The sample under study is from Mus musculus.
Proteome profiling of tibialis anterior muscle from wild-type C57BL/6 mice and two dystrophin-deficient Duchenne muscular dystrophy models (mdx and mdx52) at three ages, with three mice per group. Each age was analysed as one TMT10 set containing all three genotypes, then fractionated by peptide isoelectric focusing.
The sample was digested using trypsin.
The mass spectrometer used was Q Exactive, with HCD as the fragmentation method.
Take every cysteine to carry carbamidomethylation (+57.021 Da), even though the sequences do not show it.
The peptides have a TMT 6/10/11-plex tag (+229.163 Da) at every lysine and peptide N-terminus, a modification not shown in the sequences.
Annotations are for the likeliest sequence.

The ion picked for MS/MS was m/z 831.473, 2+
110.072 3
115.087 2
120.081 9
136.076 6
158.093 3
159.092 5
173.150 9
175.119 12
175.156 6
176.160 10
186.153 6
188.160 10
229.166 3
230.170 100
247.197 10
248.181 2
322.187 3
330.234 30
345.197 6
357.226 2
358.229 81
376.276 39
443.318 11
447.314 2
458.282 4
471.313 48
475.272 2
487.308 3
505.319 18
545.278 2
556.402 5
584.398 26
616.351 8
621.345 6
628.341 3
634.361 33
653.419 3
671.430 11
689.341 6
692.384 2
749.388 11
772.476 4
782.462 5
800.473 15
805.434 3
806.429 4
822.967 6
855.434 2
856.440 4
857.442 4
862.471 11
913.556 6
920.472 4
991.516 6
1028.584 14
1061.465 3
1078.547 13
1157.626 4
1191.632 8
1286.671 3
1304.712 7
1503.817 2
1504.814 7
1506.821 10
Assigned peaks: 376.276 y1 +K, 505.319 y2 +E, 634.361 y3 +E, 749.388 y4 +D, 862.471 y5 +L, 991.516 y6 +E, 1078.547 y7 +S, 1191.632 y8 +L, 1304.712 y9 +L, 358.229 b1 +Q, 471.313 b2 +L, 584.398 b3 +L, 671.430 b4 +S, 800.473 b5 +E, 913.556 b6 +L, 1028.584 b7 +D, 1157.626 b8 +E, 1286.671 b9 +E, 487.308 y2-H2O, 616.351 y3-H2O, 653.419 b4-H2O, 782.462 b5-H2O, 330.234 a1, 443.318 a2, 556.402 a3, 772.476 a5, 822.967 precursor-NH3(2+), 230.170 cleaved tag
Top candidate: QLLSELDEEK
Est. probability: 99%
Calculated monoisotopic mass: 1660.9289 Da; Protein: SH3 domain-containing kinase-binding protein 1 (Sh3kbp1, Q8R550)